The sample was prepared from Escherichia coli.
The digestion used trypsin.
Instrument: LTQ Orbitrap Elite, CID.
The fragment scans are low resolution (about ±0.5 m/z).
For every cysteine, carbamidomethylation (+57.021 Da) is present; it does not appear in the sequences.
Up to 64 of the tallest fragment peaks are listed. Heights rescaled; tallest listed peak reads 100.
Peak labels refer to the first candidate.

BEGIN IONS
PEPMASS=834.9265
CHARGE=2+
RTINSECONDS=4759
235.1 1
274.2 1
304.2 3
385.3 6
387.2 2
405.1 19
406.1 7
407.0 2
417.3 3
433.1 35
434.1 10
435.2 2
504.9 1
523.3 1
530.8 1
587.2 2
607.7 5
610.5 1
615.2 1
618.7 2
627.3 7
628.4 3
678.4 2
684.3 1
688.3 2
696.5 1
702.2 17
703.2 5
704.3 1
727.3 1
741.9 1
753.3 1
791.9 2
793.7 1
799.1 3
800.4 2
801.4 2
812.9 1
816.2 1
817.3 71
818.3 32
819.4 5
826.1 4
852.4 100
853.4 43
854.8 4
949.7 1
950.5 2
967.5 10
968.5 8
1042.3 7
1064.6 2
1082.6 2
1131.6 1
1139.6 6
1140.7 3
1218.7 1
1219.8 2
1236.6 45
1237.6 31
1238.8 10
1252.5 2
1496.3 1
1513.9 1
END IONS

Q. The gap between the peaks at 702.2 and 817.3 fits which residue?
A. Observed difference: 115.1. Matching residue: aspartate (D). Residue mass: 115.0.

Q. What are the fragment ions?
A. y2 (304.2) | y3 (417.3) | y5 (627.3) | y7 (852.4) | y8 (967.5) | y9 (1082.6) | y11 (1236.6) | b4 (433.1) | b7 (702.2) | b8 (817.3) | b10 (1042.3) | b12 (1252.5) | y12-H2O^2+ (678.4) | b8-H2O (799.1) | a4 (405.1) | b4 M+1 (434.1) | y5 M+1 (628.4) | b7 M+1 (703.2) | b8 M+1 (818.3) | y7 M+1 (853.4) | y8 M+1 (968.5) | y11 M+1 (1237.6)

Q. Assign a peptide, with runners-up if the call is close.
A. [-17.0265]-QAIHPGDDPQPLIER (99%)

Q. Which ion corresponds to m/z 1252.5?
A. The ion observed at m/z 1252.5 is b12. It represents the first 12 residues (QAIHPGDDPQPL), charge 1+.